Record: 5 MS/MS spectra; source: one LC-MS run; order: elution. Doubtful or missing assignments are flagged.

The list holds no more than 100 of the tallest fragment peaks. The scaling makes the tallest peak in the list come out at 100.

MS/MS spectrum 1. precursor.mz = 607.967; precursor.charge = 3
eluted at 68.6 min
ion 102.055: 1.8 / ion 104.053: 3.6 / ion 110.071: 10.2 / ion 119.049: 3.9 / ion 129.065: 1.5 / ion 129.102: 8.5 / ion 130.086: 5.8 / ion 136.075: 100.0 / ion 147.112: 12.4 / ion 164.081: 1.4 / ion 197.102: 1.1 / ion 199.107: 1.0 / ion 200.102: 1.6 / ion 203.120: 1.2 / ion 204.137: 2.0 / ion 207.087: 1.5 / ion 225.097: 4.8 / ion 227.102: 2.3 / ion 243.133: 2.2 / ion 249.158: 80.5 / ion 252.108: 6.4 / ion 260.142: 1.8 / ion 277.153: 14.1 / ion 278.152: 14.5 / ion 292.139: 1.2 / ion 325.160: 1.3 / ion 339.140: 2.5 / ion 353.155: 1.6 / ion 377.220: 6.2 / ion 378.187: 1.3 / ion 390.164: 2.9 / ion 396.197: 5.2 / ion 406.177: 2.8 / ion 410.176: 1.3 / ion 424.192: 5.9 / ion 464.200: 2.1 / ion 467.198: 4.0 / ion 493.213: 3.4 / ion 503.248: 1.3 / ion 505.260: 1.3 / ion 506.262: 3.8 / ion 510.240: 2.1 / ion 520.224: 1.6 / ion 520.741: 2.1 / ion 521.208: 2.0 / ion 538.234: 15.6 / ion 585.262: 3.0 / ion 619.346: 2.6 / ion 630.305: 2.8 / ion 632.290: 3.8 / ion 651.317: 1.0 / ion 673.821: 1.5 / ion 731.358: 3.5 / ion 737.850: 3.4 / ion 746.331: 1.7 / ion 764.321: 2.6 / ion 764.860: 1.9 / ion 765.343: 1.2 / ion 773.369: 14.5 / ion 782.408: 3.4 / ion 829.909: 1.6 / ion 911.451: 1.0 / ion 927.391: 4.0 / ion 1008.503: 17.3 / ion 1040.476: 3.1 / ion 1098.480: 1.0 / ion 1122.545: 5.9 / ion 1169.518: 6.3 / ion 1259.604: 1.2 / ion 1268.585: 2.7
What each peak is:
mz,ion
147.11,y1 +K
278.15,y2 +M
377.22,y3 +V
506.26,y4 +E
619.35,y5 +L
782.41,y6 +Y
1008.50,y8 +PE
1122.55,y9 +N
1259.60,y10 +H
630.31,y10(2+)
673.82,y11(2+) +S
737.85,y13(2+) +GA
773.37,y14(2+) +A
829.91,y15(2+) +I
277.15,b2 +YI
1040.48,b10
520.74,b10(2+)
129.10,y1-18
130.09,y1-17
260.14,y2-18
764.86,y14-17(2+)
249.16,a2
129.07,internal-AG
197.10,internal-SH-28
199.11,internal-PE-28
200.10,internal-AGA
207.09,internal-SH-18
225.10,internal-SH
227.10,internal-PE
243.13,internal-LE
252.11,internal-HN
339.14,internal-SHN
353.16,internal-GASH
390.16,internal-PEY
410.18,internal-ASHN
503.25,internal-PEYL
505.26,internal-YLEV
632.29,internal-PEYLE
731.36,internal-PEYLEV
102.06,immonium E
104.05,immonium M
110.07,immonium H
136.08,immonium Y
Top candidate: YIAGASHNPEYLEVMK
Reliability: very high, 99%
Runners-up: none
Modified residues: none | Protein: Lipocalin/cytosolic fatty-acid binding domain-containing protein (LOC100050100, A0A9L0RPN5) | Order not shown by the fragments: G4-A5, P9-E10

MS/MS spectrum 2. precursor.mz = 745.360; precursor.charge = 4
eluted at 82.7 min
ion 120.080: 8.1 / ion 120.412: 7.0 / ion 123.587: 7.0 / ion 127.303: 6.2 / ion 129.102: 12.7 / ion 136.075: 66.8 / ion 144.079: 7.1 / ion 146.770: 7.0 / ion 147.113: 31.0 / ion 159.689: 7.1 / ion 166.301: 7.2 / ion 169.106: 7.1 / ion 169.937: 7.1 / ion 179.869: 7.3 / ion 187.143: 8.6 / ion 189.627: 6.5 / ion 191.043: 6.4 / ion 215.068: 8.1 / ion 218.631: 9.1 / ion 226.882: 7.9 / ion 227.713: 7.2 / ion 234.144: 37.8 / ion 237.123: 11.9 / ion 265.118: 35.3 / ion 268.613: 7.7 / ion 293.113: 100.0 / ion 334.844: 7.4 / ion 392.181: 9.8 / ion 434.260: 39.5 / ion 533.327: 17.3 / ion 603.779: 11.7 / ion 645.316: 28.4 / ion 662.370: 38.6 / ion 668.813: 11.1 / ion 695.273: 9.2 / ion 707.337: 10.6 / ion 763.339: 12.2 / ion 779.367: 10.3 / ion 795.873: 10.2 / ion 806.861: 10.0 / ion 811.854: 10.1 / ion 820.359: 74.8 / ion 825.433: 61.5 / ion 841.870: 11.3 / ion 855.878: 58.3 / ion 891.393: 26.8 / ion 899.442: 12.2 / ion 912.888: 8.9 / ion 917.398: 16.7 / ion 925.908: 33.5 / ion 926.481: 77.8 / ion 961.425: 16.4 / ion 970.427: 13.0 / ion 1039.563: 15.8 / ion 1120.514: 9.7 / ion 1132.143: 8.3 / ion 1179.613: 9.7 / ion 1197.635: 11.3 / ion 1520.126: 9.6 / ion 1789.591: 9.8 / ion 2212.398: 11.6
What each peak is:
mz,ion
147.11,y1 +K
234.14,y2 +S
434.26,y4 +TV
533.33,y5 +V
662.37,y6 +E
825.43,y7 +Y
926.48,y8 +T
1039.56,y9 +L
1197.64,y11 +SA
293.11,b2 +YE
392.18,b3 +V
603.78,b10(2+)
763.34,b13(2+) +FN[+0.9840]G
820.36,b14(2+) +N
855.88,b15(2+) +A
891.39,b16(2+) +A
970.43,b18(2+) +SA
129.10,y1-18
1179.61,y11-18
925.91,b17-18(2+)
961.43,b18-18(2+)
265.12,a2
120.08,immonium F
136.08,immonium Y
Top candidate: YEVPHEHVQSFN[+0.9840]GNAASALTYEVTVSK
Reliability: high, 85%
Runners-up: none
Modified residues: deamidation on N12 | Protein: Maltase-glucoamylase (MGAM, A0A3Q2LDB5) | Order not shown by the fragments: Y1-E2, P4-S10, F11-G13, S17-A18, T24-V25

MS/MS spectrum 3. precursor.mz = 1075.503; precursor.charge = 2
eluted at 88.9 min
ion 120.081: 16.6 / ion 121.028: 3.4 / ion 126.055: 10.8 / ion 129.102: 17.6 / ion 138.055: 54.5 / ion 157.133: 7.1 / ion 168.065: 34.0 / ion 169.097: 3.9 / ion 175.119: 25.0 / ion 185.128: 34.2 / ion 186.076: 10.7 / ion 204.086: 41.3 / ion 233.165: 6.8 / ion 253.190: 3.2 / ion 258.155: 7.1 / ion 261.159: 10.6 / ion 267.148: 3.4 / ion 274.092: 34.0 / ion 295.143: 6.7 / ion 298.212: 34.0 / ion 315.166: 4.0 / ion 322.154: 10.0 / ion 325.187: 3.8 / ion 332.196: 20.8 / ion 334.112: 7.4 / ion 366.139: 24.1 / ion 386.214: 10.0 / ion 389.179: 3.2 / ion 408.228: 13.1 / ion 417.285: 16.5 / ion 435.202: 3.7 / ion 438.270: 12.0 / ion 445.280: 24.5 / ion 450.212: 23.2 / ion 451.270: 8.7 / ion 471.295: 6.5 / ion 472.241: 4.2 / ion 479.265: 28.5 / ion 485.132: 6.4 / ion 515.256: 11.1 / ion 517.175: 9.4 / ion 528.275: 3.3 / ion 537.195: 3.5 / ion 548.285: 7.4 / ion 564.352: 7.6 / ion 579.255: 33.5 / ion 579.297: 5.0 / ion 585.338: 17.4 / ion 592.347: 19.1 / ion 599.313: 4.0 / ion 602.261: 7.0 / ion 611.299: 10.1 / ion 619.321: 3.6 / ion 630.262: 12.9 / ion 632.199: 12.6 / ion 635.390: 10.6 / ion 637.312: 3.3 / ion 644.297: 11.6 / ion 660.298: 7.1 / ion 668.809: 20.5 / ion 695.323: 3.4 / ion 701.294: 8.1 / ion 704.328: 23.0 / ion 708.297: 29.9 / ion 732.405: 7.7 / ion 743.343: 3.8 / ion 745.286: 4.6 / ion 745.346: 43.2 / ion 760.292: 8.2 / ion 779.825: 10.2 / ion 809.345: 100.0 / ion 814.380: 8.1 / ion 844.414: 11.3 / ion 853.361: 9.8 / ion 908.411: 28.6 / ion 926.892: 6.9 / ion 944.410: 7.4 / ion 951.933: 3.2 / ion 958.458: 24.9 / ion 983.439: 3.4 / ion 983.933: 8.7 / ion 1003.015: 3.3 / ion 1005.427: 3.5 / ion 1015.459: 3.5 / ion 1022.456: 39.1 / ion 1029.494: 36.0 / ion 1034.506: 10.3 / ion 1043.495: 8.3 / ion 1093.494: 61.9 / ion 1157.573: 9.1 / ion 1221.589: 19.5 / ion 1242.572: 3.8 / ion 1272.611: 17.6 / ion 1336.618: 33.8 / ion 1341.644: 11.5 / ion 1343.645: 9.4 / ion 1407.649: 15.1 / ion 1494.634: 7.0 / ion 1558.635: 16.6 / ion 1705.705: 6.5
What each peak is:
mz,ion
175.12,y1 +R
322.15,y2 +M[+15.9949]
450.21,y3 +Q
579.26,y4 +E
708.30,y5 +E
809.35,y6 +T
908.41,y7 +V
1022.46,y8 +N
1093.49,y9 +A
1221.59,y10 +K
611.30,y10(2+)
1336.62,y11 +D
668.81,y11(2+)
1407.65,y12 +A
704.33,y12(2+)
1558.64,y13 +C[+47.9847]
779.83,y13(2+)
1705.71,y14 +F
853.36,y14(2+)
926.89,y15(2+) +F
983.44,y16(2+) +L
185.13,b2 +IA
298.21,b3 +L
445.28,b4 +F
592.35,b5 +F
743.34,b6 +C[+47.9847]
814.38,b7 +A
1242.57,b11
1341.64,b12 +V
258.16,y2-64
386.21,y3-64
515.26,y4-64
644.30,y5-64
745.35,y6-64
844.41,y7-64
958.46,y8-64
1005.43,y8-17
1029.49,y9-64
579.30,y10-64(2+)
1272.61,y11-64
660.30,y11-17(2+)
1343.65,y12-64
695.32,y12-18(2+)
157.13,a2
417.29,a4
564.35,a5
1043.50,precursor-64(2+)
233.17,internal-LF-28
261.16,internal-LF
267.15,internal-FF-28
295.14,internal-FF
315.17,internal-ADK
332.20,internal-ALF
408.23,internal-LFF
479.27,internal-ALFF
485.13,internal-FC[+47.9847]AD
517.18,internal-FFC[+47.9847]A
120.08,immonium F
Top candidate: IALFFC[+47.9847]ADKANVTEEQM[+15.9949]R
Reliability: high, 90%
Runners-up: none
Modified residues: trioxidation on C6 and oxidation on M17 | Protein: Lipocalin/cytosolic fatty-acid binding domain-containing protein (LOC100050100, A0A9L0RPN5) | Order not shown by the fragments: I1-A2

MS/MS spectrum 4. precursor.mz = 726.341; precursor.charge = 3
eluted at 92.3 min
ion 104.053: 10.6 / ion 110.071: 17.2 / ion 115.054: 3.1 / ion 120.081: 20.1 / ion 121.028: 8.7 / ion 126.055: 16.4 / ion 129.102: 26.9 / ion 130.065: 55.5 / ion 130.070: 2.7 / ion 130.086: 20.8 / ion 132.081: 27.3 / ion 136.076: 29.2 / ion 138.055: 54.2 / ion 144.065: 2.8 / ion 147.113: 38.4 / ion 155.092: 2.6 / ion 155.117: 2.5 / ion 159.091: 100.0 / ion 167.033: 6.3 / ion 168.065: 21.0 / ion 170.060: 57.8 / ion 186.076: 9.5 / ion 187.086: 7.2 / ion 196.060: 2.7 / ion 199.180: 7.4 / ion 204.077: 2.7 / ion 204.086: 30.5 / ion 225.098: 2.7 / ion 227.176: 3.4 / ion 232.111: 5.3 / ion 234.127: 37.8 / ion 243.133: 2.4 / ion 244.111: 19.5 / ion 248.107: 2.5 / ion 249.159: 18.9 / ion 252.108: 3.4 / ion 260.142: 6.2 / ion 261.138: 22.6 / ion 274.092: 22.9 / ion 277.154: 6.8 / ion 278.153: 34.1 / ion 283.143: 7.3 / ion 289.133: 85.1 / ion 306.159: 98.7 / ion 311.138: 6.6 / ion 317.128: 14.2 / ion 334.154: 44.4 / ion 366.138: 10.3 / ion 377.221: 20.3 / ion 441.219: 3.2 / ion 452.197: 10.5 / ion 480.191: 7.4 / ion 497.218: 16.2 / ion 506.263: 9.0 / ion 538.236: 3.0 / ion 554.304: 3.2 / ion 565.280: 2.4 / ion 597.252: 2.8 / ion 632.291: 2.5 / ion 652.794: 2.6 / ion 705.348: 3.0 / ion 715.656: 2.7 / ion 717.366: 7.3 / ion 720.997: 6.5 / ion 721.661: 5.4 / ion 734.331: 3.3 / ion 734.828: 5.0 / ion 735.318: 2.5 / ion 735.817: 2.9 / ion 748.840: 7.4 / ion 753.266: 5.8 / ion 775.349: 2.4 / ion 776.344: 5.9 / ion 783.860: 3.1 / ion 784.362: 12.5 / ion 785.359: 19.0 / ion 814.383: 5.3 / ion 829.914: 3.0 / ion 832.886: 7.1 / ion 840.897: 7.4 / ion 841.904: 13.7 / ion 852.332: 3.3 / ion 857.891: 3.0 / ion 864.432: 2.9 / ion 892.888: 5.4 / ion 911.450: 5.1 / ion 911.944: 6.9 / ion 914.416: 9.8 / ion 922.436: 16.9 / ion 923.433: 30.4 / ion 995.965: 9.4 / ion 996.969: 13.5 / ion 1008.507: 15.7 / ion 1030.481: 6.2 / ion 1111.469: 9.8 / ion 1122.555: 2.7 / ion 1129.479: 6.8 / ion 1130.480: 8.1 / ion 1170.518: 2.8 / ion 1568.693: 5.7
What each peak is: -
Top candidate: unidentified

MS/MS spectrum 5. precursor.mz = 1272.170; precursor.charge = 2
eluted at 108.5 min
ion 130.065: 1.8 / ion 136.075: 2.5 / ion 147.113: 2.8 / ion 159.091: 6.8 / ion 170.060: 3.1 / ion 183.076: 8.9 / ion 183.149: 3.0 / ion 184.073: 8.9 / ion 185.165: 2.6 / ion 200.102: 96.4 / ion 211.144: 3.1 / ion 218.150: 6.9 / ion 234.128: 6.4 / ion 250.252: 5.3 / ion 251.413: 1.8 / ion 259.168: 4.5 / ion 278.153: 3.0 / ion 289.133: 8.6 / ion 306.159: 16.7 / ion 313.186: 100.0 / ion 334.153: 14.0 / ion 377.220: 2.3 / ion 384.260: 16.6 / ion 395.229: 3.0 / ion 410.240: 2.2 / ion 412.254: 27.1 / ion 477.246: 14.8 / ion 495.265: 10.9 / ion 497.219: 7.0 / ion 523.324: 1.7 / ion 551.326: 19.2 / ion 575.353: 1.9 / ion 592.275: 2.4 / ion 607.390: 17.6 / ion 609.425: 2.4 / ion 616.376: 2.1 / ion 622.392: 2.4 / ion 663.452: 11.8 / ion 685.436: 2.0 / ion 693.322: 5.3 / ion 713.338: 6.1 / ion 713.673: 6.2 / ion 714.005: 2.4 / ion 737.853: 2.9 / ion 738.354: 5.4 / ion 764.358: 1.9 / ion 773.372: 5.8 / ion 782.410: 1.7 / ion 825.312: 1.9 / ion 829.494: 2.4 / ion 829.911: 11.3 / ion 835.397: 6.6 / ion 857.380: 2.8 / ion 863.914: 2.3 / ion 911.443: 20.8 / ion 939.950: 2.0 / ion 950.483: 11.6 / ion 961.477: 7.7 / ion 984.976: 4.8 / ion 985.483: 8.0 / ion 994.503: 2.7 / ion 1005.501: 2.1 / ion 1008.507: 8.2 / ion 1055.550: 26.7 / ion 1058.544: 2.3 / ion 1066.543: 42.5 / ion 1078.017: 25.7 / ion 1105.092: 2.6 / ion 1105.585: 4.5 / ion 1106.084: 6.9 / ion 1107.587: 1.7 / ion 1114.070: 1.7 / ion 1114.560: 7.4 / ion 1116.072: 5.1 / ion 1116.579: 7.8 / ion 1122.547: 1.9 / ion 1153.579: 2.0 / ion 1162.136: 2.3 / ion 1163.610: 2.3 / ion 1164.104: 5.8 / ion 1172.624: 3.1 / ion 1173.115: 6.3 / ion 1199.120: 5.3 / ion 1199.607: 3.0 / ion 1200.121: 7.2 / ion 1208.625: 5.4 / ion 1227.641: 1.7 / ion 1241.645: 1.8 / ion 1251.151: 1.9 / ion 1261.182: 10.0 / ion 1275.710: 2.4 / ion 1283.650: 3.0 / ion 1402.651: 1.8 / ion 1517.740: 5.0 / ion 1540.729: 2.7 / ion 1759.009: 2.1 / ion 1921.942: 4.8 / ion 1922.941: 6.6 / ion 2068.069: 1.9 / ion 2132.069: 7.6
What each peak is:
mz,ion
147.11,y1 +K
218.15,y2 +A
477.25,y4 +C[+57.0215]V
592.28,y5 +D
693.32,y6 +T
764.36,y7 +A
835.40,y8 +A
1005.50,y10 +AV
1402.65,y13 +VE[+21.9819]F
1921.94,y18
961.48,y18(2+)
2132.07,y20 +PL
1066.54,y20(2+)
1116.07,y21(2+) +V
1172.62,y22(2+) +L
200.10,b2 +AQ
313.19,b3 +L
412.25,b4 +V
622.39,b6 +PL
1114.07,b21(2+)
1199.12,b23(2+) +VA
1164.10,y22-17(2+)
1227.64,y23-18(2+)
183.08,b2-17
395.23,b4-17
384.26,a4
183.15,internal-PL-28
211.14,internal-PL
1116.58,y21(2+)+i
1922.94,y18+i
Top candidate: AQLVPLPVSVHVEFAVAATDC[+57.0215]VAK plus a sodium ion in place of a proton (+21.982 Da), site not determined
Reliability: high, 90%
Runners-up: none
Protein: Alpha-2-HS-glycoprotein (AHSG, A0A5F5Q0V8)

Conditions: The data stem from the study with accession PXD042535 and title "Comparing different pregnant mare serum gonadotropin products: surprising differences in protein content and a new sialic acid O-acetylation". The sample was taken from Equus caballus. The study compares the protein composition and the site-specific N-glycosylation of four commercial pregnant mare serum gonadotropin (equine chorionic gonadotropin) products by proteomics. Each product is one run, analysed for protein identification and glycopeptides. The sample: material: pregnant mare serum gonadotropin product; product: company D. Protease for the digest: trypsin. The instrument was Q Exactive.